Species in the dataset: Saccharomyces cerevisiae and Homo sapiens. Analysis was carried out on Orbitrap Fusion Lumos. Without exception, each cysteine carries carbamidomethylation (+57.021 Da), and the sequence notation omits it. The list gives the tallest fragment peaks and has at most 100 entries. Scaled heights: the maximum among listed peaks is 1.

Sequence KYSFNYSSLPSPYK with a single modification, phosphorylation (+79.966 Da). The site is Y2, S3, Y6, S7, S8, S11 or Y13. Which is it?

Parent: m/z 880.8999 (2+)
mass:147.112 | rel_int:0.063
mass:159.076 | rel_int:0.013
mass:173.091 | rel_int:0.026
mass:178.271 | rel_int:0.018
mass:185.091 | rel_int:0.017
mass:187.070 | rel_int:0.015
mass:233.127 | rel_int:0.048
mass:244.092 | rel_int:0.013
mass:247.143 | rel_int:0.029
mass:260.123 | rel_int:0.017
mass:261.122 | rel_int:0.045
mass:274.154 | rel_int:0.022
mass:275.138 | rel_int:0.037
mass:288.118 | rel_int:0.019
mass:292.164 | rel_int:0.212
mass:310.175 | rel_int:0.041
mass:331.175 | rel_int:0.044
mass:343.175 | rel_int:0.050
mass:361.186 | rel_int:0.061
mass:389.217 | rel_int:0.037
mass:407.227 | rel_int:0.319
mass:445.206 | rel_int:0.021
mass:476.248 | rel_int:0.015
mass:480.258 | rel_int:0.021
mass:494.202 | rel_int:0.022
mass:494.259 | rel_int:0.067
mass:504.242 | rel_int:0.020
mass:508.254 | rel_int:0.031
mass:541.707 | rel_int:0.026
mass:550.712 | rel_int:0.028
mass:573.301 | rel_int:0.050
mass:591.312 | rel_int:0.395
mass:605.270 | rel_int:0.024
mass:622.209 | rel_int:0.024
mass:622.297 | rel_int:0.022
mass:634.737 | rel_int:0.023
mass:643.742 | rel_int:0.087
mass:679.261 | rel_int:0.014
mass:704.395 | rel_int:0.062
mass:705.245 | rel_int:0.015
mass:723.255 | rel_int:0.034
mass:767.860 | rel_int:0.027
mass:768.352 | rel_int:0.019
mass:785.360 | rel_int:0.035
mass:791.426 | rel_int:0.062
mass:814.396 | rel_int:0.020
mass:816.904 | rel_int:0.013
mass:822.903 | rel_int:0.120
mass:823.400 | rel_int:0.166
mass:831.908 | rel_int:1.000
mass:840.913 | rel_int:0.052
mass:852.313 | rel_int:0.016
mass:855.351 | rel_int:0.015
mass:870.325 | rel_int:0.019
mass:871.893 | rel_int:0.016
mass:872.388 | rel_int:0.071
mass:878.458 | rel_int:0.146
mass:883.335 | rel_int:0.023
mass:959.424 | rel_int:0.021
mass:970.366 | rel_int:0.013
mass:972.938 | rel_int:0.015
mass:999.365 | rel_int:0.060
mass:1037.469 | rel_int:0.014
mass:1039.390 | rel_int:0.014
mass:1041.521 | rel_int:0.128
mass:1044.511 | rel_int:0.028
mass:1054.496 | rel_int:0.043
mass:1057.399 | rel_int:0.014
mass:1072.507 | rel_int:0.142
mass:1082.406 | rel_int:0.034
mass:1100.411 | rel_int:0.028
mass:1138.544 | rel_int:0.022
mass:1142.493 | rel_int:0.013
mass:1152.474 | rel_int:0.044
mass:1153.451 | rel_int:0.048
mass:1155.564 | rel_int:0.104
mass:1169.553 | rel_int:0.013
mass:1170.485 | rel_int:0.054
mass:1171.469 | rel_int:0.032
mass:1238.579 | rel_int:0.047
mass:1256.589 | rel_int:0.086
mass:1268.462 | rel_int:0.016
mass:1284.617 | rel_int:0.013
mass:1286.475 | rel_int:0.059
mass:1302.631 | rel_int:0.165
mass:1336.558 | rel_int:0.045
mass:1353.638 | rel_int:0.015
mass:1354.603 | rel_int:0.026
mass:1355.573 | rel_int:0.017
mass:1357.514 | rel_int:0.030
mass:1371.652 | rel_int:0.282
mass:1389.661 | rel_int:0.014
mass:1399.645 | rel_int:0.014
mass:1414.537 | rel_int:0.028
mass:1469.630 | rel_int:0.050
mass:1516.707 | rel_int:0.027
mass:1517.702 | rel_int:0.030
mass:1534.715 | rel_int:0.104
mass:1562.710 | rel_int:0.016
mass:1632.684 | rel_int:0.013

Ion evidence (b2 at 292.164 and y12 at 1469.630) fits S3, not Y2. Looking at y9 at 1041.521, y10 at 1155.564 and y11 at 1302.631, the match is with S3, not with Y6. Localization to S3 is in line with y8 at 878.458, y9 at 1041.521 and y11 at 1302.631; localization to S7 is not. S3 is the site: KYS[Phospho]FNYSSLPSPYK.

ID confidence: 0.99
What each peak is: 147.112 -> y1 | 310.175 -> y2 | 407.227 -> y3 | 494.259 -> y4 | 591.312 -> y5 | 704.395 -> y6 | 791.426 -> y7 | 878.458 -> y8 | 1041.521 -> y9 | 1155.564 -> y10 | 1302.631 -> y11 | 1469.630 -> y12 | 1632.684 -> y13 | 292.164 -> b2 | 883.335 -> b6 | 970.366 -> b7 | 1057.399 -> b8 | 1170.485 -> b9 | 389.217 -> y3-H2O | 476.248 -> y4-H2O | 573.301 -> y5-H2O | 1138.544 -> y10-NH3 | 1284.617 -> y11-H2O | 1371.652 -> y12-H3PO4 | 1534.715 -> y13-H3PO4 | 767.860 -> y13-H3PO4++ | 274.154 -> b2-H2O | 275.138 -> b2-NH3 | 361.186 -> b3-H3PO4 | 508.254 -> b4-H3PO4 | 622.297 -> b5-H3PO4 | 785.360 -> b6-H3PO4 | 959.424 -> b8-H3PO4 | 1039.390 -> b8-H2O | 1072.507 -> b9-H3PO4 | 1152.474 -> b9-H2O | 1153.451 -> b9-NH3 | 1169.553 -> b10-H3PO4 | 1256.589 -> b11-H3PO4 | 1336.558 -> b11-H2O | 1353.638 -> b12-H3PO4 | 1516.707 -> b13-H3PO4 | 855.351 -> a6 | 1142.493 -> a9 | 831.908 -> precursor-H3PO4++ | 871.893 -> precursor-H2O++ | 872.388 -> precursor-NH3++ | 185.091 -> int PS | 233.127 -> int PY-CO | 261.122 -> int PY | 445.206 -> int PSPY | 768.352 -> y13-H3PO4++ M+1 | 1171.469 -> b9 M+1 | 1517.702 -> b13-H3PO4 M+1